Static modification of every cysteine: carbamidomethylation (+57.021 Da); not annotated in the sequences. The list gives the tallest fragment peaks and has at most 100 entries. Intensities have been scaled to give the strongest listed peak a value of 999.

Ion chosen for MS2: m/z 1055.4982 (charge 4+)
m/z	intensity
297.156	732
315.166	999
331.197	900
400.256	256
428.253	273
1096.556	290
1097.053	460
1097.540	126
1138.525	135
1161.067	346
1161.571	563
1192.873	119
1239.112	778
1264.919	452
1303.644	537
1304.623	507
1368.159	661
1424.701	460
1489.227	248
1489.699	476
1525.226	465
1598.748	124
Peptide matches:
1. VTNLTDYGCFAELEEGVEGLVHVSEMDWTNKNIHPSK [90%]
Molecular formula: C184H280N48O62S2; Theoretical neutral mass: 4217.9674 Da; Error: -0.9 ppm; Bond coverage: 10 of 36; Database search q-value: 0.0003; From protein: 30S ribosomal protein S1 (rpsA, Q88M03); Residues: 302-338; Organism: Pseudomonas putida; Precursor neutral mass: 4217.964 Da
Peaks accounted for: b3 at 315.166; y3 at 331.197; y22^2+ at 1239.112; b3-H2O at 297.156; y24^2+ at 1368.159; y20^2+ isotope at 1161.571; y23^2+ at 1303.644; y19^2+ isotope at 1097.053; y25^2+ at 1424.701; y20^2+ at 1161.067; y19^2+ at 1096.556; b4 at 428.253; a4 at 400.256; y26^2+ at 1489.227

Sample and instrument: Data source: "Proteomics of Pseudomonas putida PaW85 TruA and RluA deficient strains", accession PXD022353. The sample was sourced from Pseudomonas putida KT2440. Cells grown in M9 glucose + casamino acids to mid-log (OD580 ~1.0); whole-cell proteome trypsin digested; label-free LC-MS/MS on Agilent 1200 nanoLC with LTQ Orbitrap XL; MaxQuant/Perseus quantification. Sample conditions: strain: PaW85 (KT2440 isogenic); material: whole cells; genotype: truA deletion; medium: M9 glucose + casamino acids; time: mid-log phase. Digestion of the proteins employed trypsin. Acquired on LTQ Orbitrap XL.